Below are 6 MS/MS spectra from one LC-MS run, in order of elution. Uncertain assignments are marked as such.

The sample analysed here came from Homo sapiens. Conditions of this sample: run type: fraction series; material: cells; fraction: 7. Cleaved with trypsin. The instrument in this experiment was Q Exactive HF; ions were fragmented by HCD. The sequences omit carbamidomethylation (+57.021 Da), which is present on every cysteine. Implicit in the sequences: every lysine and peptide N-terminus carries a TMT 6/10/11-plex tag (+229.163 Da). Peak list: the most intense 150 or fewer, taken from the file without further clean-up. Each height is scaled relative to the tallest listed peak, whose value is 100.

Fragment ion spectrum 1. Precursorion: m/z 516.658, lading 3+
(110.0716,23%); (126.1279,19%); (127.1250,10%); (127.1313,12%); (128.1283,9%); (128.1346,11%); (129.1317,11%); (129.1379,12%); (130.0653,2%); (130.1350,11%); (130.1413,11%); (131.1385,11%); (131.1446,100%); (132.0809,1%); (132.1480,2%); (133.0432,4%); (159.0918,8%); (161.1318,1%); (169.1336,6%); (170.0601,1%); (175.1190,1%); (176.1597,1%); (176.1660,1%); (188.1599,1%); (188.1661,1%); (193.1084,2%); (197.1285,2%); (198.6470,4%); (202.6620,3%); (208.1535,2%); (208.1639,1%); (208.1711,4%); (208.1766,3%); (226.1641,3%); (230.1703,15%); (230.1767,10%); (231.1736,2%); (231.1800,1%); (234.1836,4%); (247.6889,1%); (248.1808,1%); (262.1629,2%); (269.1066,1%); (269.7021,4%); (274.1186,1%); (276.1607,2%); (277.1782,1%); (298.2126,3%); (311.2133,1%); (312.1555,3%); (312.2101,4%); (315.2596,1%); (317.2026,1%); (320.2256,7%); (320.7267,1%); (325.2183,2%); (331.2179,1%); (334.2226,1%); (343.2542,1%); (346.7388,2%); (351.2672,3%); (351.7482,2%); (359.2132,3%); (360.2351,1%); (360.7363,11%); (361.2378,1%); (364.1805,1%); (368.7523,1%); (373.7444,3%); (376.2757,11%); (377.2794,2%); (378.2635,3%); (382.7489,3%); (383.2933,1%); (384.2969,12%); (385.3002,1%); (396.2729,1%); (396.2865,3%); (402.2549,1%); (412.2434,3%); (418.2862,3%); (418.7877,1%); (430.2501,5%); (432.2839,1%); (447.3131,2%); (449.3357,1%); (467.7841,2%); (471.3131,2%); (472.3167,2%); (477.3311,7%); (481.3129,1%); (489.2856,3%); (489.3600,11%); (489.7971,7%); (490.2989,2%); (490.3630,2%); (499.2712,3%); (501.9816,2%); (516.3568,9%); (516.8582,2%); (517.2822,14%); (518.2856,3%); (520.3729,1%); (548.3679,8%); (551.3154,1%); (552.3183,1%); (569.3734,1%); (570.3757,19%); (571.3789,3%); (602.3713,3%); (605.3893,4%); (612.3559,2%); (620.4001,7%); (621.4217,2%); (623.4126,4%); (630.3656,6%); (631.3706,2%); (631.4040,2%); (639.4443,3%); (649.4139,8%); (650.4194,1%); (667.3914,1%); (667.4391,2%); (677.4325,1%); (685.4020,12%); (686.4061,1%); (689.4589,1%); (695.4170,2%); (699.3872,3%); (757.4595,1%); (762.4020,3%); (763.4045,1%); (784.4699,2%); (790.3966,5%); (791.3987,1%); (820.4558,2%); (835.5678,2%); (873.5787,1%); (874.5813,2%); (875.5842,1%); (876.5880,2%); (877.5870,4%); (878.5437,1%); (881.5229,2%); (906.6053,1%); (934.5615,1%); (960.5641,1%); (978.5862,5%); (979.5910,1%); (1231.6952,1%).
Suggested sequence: unassigned

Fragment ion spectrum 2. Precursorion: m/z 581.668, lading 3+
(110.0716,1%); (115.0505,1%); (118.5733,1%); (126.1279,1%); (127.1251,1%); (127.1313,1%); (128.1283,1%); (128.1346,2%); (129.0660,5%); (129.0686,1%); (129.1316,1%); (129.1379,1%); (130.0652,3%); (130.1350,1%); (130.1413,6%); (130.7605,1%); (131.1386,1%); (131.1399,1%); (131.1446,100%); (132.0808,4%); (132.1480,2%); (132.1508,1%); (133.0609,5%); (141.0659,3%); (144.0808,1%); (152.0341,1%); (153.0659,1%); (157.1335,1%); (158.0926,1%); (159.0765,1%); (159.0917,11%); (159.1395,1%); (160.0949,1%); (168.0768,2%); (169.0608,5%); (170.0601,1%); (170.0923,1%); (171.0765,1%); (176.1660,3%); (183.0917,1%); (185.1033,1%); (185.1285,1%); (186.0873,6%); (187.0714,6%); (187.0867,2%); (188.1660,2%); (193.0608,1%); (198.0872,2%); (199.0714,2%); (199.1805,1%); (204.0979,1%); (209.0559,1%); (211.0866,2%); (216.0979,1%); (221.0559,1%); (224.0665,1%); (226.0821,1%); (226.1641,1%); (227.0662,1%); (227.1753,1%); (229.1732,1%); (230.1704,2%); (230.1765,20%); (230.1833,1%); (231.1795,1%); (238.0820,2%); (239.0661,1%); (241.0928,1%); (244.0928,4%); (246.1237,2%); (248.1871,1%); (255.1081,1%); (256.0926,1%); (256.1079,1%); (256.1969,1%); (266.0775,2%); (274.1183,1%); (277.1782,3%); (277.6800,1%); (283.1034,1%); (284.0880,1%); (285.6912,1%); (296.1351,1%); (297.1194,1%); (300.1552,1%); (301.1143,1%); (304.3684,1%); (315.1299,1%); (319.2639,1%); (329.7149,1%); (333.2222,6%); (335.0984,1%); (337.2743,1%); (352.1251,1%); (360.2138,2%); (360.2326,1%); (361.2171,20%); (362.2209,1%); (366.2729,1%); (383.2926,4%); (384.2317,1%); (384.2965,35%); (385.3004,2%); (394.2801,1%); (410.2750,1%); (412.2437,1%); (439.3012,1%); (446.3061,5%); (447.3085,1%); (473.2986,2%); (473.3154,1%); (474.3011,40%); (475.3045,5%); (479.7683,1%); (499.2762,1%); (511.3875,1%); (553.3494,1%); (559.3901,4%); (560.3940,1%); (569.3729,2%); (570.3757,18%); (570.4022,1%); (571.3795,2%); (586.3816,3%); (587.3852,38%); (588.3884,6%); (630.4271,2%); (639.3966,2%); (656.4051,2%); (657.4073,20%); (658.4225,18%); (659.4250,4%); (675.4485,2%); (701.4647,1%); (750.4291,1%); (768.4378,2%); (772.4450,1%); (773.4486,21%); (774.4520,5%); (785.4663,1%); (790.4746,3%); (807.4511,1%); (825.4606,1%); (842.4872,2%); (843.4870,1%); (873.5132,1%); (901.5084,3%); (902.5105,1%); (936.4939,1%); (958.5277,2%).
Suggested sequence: no confident match

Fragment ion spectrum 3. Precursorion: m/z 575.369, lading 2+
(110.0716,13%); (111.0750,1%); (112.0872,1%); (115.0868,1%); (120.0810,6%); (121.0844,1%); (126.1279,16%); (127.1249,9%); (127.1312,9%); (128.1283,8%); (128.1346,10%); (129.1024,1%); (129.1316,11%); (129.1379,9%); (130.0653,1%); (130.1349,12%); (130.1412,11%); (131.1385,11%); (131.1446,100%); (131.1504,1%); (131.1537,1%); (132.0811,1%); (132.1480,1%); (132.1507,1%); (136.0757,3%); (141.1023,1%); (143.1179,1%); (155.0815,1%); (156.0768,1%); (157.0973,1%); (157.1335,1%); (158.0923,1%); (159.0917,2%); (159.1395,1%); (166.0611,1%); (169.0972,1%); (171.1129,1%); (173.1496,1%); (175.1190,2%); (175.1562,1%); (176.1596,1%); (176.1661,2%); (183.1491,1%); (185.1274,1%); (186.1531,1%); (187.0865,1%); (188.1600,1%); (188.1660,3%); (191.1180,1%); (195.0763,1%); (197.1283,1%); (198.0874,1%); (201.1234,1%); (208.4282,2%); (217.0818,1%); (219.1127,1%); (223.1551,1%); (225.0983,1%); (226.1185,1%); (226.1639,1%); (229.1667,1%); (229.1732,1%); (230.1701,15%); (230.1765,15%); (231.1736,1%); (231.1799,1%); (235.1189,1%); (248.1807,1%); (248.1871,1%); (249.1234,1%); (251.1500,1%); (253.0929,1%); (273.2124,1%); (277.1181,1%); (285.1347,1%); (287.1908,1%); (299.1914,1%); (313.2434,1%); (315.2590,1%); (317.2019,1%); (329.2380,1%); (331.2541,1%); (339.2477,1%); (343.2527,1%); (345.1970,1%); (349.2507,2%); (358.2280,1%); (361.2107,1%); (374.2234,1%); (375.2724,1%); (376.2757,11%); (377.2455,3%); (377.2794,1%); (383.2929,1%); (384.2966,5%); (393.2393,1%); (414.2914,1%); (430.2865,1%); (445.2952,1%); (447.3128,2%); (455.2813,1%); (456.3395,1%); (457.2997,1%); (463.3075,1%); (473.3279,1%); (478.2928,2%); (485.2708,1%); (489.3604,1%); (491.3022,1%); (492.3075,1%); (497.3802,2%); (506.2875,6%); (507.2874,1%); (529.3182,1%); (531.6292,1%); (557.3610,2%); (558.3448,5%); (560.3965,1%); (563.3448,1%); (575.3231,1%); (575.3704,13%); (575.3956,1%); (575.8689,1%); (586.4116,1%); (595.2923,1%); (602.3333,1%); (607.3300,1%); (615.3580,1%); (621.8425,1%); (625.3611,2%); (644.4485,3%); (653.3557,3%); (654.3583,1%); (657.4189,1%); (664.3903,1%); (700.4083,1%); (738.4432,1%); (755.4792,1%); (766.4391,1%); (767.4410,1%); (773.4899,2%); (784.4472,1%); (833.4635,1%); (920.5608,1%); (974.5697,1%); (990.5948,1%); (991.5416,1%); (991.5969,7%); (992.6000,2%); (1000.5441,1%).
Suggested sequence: not identified

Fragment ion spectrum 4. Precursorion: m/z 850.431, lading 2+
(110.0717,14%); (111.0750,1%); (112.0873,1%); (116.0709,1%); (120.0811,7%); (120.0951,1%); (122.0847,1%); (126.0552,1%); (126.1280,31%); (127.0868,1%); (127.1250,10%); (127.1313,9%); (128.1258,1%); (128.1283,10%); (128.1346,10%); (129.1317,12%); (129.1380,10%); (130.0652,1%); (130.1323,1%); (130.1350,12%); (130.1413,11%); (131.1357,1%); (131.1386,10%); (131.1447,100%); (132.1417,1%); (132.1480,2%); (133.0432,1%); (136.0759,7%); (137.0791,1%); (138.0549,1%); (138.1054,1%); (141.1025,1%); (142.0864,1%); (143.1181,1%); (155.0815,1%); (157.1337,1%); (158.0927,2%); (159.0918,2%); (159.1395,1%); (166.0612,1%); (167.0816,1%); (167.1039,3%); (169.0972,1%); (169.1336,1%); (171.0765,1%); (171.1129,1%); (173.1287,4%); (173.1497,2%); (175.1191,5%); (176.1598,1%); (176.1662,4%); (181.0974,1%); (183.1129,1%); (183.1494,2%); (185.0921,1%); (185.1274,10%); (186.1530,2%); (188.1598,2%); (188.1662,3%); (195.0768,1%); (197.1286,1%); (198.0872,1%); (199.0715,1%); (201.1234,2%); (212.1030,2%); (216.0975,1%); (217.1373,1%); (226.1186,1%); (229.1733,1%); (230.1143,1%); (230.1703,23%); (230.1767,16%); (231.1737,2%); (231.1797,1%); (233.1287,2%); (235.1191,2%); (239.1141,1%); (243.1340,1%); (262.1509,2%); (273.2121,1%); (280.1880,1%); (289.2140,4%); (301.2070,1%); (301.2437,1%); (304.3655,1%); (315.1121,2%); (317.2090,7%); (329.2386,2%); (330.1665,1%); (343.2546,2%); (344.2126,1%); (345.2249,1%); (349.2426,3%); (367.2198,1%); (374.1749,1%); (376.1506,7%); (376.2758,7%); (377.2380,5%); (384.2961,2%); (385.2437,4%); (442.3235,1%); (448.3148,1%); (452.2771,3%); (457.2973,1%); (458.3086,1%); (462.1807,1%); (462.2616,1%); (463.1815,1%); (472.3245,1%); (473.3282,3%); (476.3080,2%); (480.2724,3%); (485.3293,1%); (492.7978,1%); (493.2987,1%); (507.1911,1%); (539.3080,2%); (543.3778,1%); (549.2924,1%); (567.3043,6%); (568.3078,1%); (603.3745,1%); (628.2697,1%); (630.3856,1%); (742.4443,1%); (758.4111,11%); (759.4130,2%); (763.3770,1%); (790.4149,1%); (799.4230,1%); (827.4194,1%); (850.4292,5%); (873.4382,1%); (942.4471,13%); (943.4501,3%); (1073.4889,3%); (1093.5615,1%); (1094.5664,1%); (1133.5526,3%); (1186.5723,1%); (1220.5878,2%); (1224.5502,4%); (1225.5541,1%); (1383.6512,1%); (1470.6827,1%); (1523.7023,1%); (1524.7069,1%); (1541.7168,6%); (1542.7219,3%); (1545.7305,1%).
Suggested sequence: FVPGCFVCLESR (0.45)
Identified fragments: 175.1191 [y1] | 262.1509 [y2] | 763.3770 [y6] | 1224.5502 [y10] | 377.2380 [b1] | 476.3080 [b2] | 630.3856 [b4] | 790.4149 [b5] | 158.0927 [y1-NH3] | 349.2426 [a1] | 448.3148 [a2] | 850.4292 [precursor++] | 112.0873 [immonium R-NH3] | 120.0811 [immonium F] | 133.0432 [immonium C(cam)] | 230.1703 [intact tag] | 126.1280 [reporter ion] | 127.1250 [reporter ion] | 127.1313 [reporter ion] | 128.1258 [reporter ion] | 128.1283 [reporter ion] | 128.1346 [reporter ion] | 129.1317 [reporter ion] | 129.1380 [reporter ion] | 130.1323 [reporter ion] | 130.1350 [reporter ion] | 130.1413 [reporter ion] | 131.1357 [reporter ion] | 131.1386 [reporter ion] | 131.1447 [reporter ion] | 132.1417 [reporter ion M+1] | 132.1480 [reporter ion M+1] | 231.1737 [intact tag M+1] | 1225.5541 [y10 M+1]

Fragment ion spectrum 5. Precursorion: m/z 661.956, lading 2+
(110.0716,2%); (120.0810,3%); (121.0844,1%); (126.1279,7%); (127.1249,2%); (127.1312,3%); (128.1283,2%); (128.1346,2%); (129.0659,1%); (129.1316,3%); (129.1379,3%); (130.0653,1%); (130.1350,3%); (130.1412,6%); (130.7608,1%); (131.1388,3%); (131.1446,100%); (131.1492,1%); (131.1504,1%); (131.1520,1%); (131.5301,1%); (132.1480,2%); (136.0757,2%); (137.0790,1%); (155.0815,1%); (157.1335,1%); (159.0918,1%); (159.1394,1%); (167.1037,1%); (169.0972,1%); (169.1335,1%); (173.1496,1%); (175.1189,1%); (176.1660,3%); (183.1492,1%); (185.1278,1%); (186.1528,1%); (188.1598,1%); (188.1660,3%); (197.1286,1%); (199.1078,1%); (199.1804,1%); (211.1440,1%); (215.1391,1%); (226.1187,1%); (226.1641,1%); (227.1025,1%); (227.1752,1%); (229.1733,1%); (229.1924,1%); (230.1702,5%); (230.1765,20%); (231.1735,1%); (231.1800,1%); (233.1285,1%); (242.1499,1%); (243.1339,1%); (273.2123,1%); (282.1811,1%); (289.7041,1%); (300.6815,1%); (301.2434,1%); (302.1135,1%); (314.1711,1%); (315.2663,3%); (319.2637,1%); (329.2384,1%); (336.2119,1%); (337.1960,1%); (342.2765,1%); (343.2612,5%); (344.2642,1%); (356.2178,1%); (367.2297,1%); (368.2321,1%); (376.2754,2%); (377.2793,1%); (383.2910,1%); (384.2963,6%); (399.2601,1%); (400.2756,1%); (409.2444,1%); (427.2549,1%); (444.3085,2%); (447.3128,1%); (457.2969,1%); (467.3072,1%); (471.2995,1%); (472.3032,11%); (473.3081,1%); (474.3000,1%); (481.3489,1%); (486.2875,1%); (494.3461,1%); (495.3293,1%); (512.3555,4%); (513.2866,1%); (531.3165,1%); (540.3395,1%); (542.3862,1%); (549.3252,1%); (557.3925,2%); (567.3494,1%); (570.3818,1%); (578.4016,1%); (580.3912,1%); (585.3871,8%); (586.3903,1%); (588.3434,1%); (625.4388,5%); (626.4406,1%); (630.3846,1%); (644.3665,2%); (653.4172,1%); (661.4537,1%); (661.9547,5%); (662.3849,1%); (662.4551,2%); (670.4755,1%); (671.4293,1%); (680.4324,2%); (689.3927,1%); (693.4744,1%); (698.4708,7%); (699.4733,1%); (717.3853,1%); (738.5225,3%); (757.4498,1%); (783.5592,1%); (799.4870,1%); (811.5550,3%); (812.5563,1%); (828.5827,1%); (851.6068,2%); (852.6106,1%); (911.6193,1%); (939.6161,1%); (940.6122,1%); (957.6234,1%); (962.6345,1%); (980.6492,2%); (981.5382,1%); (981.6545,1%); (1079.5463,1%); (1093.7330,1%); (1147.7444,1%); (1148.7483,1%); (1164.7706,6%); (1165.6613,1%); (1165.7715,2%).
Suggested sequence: not identified

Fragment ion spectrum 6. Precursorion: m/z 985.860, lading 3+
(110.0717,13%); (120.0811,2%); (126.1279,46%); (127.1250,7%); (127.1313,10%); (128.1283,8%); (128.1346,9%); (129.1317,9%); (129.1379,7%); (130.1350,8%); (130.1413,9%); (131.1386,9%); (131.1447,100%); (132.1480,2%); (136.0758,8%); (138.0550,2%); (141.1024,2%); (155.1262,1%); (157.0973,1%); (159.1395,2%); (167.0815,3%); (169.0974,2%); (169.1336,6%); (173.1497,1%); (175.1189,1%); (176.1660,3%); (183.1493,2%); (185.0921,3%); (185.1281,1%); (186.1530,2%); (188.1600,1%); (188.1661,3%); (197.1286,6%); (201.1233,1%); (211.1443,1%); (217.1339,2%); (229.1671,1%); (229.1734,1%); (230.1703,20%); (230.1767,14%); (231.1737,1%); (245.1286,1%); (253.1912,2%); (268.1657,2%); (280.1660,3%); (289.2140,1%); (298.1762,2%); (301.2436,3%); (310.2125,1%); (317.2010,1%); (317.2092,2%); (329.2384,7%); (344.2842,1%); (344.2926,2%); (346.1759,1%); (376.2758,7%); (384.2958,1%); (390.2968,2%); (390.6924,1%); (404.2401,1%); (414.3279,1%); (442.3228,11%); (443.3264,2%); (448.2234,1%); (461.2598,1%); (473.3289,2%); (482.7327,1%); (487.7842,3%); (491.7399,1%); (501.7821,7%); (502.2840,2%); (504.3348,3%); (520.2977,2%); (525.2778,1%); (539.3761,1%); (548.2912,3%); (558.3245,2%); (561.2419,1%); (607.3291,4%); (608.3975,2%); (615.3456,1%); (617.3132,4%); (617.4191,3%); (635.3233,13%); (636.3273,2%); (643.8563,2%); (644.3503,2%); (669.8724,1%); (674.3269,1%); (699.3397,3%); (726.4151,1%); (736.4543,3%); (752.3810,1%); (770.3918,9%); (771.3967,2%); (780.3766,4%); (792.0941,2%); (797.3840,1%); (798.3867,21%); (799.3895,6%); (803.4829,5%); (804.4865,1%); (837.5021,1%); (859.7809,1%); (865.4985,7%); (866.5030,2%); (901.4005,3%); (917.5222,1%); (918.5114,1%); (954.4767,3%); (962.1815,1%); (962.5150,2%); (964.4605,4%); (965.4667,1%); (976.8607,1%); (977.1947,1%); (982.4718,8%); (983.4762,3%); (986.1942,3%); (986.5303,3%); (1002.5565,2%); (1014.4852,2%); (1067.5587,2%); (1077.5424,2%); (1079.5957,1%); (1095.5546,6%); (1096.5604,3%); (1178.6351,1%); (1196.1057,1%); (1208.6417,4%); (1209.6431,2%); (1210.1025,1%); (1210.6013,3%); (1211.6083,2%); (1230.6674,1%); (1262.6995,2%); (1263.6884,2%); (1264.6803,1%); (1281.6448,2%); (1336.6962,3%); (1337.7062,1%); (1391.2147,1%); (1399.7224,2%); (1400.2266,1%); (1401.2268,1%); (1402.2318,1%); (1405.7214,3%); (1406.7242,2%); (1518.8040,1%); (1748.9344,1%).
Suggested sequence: none found